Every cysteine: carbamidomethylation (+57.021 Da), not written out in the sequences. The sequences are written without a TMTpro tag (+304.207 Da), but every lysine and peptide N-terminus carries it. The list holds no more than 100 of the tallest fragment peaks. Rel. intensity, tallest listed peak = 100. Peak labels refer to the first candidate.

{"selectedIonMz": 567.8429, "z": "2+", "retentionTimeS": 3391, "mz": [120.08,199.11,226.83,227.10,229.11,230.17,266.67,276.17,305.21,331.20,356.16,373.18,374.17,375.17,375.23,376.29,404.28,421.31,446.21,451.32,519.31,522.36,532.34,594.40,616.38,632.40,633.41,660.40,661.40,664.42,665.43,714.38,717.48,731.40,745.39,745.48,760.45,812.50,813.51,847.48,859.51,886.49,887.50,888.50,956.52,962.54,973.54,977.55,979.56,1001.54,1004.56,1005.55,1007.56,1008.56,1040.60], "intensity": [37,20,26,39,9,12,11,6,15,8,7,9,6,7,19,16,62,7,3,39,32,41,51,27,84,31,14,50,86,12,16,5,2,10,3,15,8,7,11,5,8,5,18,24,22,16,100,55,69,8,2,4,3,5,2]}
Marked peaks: {"y2 +TR": 276.17, "y5 +LIN": 616.38, "y6 +D": 731.40, "b1 +V": 404.28, "b2 +D": 519.31, "b3 +L": 632.40, "b4 +I": 745.48, "b5 +N": 859.51, "y3-NH3": 373.18, "y6-NH3": 714.38, "a1": 376.29, "a4": 717.48, "cleaved tag": 305.21}
Suggested sequence: VDLINTR (95%)
Monoisotopic mass: 1133.6729 Da; Share of listed intensity explained: 24%; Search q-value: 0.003; Neutral mass: 1133.671 Da

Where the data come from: Proteolysis: trypsin. The spectra were recorded on Orbitrap Fusion Lumos.